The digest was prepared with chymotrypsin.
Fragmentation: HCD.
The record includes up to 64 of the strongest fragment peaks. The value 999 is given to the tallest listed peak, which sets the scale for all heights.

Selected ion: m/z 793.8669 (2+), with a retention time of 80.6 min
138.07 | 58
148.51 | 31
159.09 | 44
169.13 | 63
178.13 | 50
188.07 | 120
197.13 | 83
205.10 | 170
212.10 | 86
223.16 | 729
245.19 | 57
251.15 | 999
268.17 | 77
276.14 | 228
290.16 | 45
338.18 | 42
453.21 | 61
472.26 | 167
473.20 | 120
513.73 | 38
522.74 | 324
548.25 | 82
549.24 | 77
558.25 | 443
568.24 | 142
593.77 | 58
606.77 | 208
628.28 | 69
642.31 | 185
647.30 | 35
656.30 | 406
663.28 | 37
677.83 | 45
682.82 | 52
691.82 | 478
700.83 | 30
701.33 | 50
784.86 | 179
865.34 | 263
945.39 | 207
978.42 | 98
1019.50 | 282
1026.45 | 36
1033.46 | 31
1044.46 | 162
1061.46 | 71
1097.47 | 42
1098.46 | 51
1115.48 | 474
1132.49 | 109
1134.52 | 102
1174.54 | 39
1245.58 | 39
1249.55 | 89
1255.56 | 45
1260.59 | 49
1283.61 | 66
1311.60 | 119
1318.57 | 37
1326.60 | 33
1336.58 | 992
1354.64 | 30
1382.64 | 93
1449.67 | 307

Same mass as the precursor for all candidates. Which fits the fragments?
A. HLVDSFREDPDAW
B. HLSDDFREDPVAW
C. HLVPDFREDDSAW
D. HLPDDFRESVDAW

Candidate B.

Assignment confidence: 0.99
Labelled peaks: 251.15 [b2] | 1336.58 [y11] | 223.16 [a2] | 691.82 [b12(2+)] | 1115.48 [b9] | 558.25 [b9(2+)] | 656.30 [b11(2+)] | 1449.67 [y12] | 1019.50 [y8] | 276.14 [y2] | 606.77 [b10(2+)] | 784.86 [parent-18(2+)] | 205.10 [y1] | 472.26 [y4] | 568.24 [b5] | 1311.60 [b11] | 1134.52 [y9] | 1382.64 [b12] | 1249.55 [y10] | 197.13 [internal PV] | 548.25 [internal DFRE] | 268.17 [internal PVA] | 549.24 [b9-18(2+)] | 1283.61 [a11] | 169.13 [internal PV-28] | 453.21 [b4] | 682.82 [b12-18(2+)] | 1098.46 [b9-17] | 159.09 [immonium W] | 1097.47 [b9-18] | 338.18 [b3] | 1318.57 [y11-18] | 647.30 [b11-18(2+)] | 1354.64 [a12]